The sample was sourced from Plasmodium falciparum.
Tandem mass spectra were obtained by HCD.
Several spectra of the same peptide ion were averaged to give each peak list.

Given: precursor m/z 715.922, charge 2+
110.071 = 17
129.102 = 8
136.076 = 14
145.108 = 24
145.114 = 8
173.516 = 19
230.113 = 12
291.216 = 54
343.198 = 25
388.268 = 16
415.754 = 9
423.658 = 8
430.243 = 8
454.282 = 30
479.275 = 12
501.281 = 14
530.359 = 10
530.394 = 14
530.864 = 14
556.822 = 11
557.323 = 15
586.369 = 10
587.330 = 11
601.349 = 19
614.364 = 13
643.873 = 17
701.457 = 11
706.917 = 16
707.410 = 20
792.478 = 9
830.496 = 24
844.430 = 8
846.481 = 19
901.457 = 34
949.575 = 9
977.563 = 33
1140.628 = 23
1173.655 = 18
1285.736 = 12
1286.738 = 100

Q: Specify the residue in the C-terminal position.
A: Lysine, K.

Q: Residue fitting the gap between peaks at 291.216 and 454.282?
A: The residue mass of tyrosine (Y) is 163.063, which matches the gap of 163.066.

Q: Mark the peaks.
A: 291.216: y1 +K[iTRAQ4plex] | 454.282: y2 +Y | 601.349: y3 +F | 844.430: y5 +NE | 901.457: y6 +G | 1173.655: y7 +K[iTRAQ4plex] | 587.330: y7²⁺ | 530.394: b2 +[iTRAQ4plex]-LK[iTRAQ4plex] | 701.457: b4 +GN | 830.496: b5 +E | 415.754: b5²⁺ | 977.563: b6 +F | 1140.628: b7 +Y | 949.575: a6 | 706.917: parent-H2O²⁺ | 707.410: parent-NH3²⁺ | 136.076: Y immonium | 145.108: cleaved tag

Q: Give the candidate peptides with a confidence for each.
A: [iTRAQ4plex]-LK[iTRAQ4plex]GNEFYK[iTRAQ4plex], probability 99%

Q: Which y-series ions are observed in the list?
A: y1, y2, y3, y5, y6 and y7.

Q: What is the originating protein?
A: Hsp70-Hsp90 organising protein (HOP, Q8ILC1), residues 248 to 255.

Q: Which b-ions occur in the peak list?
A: b2, b4, b5, b6 and b7.